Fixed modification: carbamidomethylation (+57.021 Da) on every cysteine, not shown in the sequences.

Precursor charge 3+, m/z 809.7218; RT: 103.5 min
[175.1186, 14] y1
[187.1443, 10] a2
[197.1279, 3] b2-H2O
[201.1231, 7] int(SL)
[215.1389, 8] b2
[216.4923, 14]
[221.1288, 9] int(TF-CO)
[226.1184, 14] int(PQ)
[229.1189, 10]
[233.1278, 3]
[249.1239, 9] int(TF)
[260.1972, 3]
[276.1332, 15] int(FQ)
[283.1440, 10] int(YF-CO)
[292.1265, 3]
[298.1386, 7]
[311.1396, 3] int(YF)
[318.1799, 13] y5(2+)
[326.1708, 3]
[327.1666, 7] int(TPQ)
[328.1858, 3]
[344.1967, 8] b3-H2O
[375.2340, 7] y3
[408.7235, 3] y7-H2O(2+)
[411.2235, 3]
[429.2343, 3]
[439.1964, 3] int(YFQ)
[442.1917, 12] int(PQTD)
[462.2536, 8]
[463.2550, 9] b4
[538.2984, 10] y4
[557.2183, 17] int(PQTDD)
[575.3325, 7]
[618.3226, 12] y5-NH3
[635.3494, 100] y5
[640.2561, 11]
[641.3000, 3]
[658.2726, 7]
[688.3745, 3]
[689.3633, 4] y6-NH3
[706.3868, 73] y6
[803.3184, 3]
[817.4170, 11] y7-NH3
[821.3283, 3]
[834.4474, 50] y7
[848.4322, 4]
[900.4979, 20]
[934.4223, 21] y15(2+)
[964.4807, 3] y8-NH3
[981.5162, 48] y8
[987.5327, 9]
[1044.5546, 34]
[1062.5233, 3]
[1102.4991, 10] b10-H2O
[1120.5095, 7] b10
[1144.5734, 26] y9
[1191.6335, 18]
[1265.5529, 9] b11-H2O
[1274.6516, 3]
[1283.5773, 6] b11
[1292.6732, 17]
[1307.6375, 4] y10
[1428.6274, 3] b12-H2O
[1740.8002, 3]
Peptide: ITFTPQTDDTYYFQAPYSLR
Match probability: 99%
Elemental formula: C113H159N25O35
Precursor error: +0.2 ppm
Intensity explained: 74%
Cleavages seen: 12 of 19
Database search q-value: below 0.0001
Protein's organism: Streptococcus mutans
Measured neutral mass: 2426.144 Da

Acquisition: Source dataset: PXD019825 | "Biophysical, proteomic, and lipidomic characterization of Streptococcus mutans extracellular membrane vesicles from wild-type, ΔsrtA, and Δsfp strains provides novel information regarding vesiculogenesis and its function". The sample was taken from Streptococcus mutans serotype C. Conditions of this sample: material: cytoplasmic membrane; medium: Terleckyj defined medium; genotype: sfp deletion. Protein cleavage by trypsin. Run on Q Exactive HF.